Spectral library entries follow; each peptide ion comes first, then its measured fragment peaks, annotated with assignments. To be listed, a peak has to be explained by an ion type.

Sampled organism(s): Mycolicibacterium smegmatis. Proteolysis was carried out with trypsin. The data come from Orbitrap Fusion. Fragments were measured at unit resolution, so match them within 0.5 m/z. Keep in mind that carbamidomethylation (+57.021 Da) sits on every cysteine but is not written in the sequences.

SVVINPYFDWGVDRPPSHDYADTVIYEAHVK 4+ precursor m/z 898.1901
129.12 <0.12> <y1-H2O>
136.03 <0.24> <imm Y>
147.15 <0.08> <y1>
159.06 <0.98> <imm W>
187.10 <1.00> <b2>
228.12 <0.20> <y2-H2O or y4^2>
286.17 <0.74> <b3>
383.24 <0.13> <y3>
399.31 <0.12> <b4>
430.29 <0.09> <y7^2>
454.22 <0.14> <y4>
583.26 <0.09> <y5>
705.35 <0.08> <y12^2>
746.29 <0.18> <y6>
747.39 <0.09> <y6+i>
859.53 <0.16> <y7>
1026.81 <0.53> <y26^3>
1059.57 <0.19> <y9>
1060.65 <0.13> <y9+i>
1156.84 <0.12> <y20^2>
1174.49 <0.09> <y10>
1185.39 <0.51> <y21^2>
1278.42 <0.33> <y22^2>
1335.99 <0.31> <y23^2>
Match probability: 0.99

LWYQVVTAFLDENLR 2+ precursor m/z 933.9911
136.12 <1.00> <imm Y>
159.07 <0.35> <imm W>
175.08 <0.59> <y1>
270.17 <0.18> <y2-H2O>
272.15 <0.51> <a2>
300.16 <0.70> <b2>
384.23 <0.18> <y3-H2O>
402.18 <0.20> <y3>
531.30 <0.40> <y4>
591.19 <0.26> <b4>
646.34 <0.21> <y5>
662.29 <0.17> <a5>
759.34 <0.22> <y6>
771.35 <0.17> <b6-H2O>
784.43 <0.16> <y13^2>
906.37 <0.26> <y7>
977.55 <0.33> <y8>
978.42 <0.24> <y8+i>
1078.59 <0.45> <y9>
1177.60 <0.35> <y10>
Match probability: 0.99

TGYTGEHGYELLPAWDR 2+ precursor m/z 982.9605
136.08 <0.42> <imm Y>
175.06 <0.84> <y1>
322.21 <0.19> <b3>
458.22 <0.28> <y3-H2O>
462.27 <0.14> <b5-H2O>
547.20 <0.10> <y4>
644.31 <1.00> <y5>
645.30 <0.28> <y5+i>
746.33 <0.28> <b7>
757.40 <0.29> <y6>
803.37 <0.16> <b8>
870.45 <0.27> <y7>
966.42 <0.16> <b9>
974.05 <0.36> <parent-H2O^2>
999.49 <0.26> <y8>
1000.41 <0.14> <y8+i>
1095.38 <0.11> <b10>
1162.66 <0.27> <y9>
1208.47 <0.08> <b11>
1219.63 <0.59> <y10>
1220.68 <0.41> <y10+i>
1321.62 <0.10> <b12>
1356.70 <0.28> <y11>
1357.68 <0.14> <y11+i>
Match probability: 0.99

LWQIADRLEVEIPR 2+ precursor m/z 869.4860
157.08 <0.15> <y1-H2O>
159.02 <0.38> <imm W>
175.12 <0.77> <y1>
272.20 <0.54> <y2 or a2>
300.28 <0.19> <b2>
385.32 <0.27> <y3>
428.30 <0.19> <b3>
506.50 <1.00> <y8^2>
599.40 <0.18> <y10^2>
613.43 <0.29> <y5>
742.58 <0.15> <y6>
860.61 <0.63> <parent-H2O^2>
1125.80 <0.23> <b9>
Match probability: 0.99

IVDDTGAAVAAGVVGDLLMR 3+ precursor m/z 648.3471
157.06 <0.08> <y1-H2O>
175.14 <0.28> <y1>
185.13 <0.41> <a2>
213.19 <0.15> <b2>
306.21 <0.12> <y2>
419.17 <0.19> <y3>
457.14 <0.15> <b10^2>
521.41 <0.10> <b12^2>
532.25 <0.38> <y4>
601.17 <0.08> <b6>
630.28 <0.19> <y5-NH3>
644.23 <0.08> <a7>
700.29 <0.17> <y15^2>
704.42 <1.00> <y6>
705.37 <0.41> <y6+i>
743.27 <0.27> <b8>
744.32 <0.16> <b8+i>
803.48 <0.59> <y7>
814.39 <0.09> <a9>
842.42 <0.13> <b9>
902.45 <0.16> <y8>
903.43 <0.08> <y8+i>
959.45 <0.34> <y9>
960.60 <0.20> <y9+i>
1030.61 <0.14> <y10>
1041.48 <0.13> <b12>
1101.61 <0.13> <y11>
Match probability: 0.99

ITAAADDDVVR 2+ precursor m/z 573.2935
158.08 <0.04> <y1-NH3>
175.13 <0.33> <y1>
187.13 <0.59> <a2>
197.12 <0.50> <b2-H2O>
215.13 <0.23> <b2>
258.21 <0.10> <a3>
268.21 <0.28> <b3-H2O>
373.25 <0.29> <y3>
374.35 <0.06> <y3+i>
488.32 <0.32> <y4>
564.29 <0.13> <parent-H2O^2>
603.38 <0.21> <y5>
604.33 <0.06> <y5+i>
718.42 <0.37> <y6>
719.44 <0.04> <y6+i>
789.42 <0.64> <y7>
790.36 <0.17> <y7+i>
860.46 <0.52> <y8>
861.44 <0.20> <y8+i>
931.45 <1.00> <y9>
932.51 <0.27> <y9+i>
1032.53 <0.46> <y10>
1033.50 <0.13> <y10+i>
Match probability: 0.99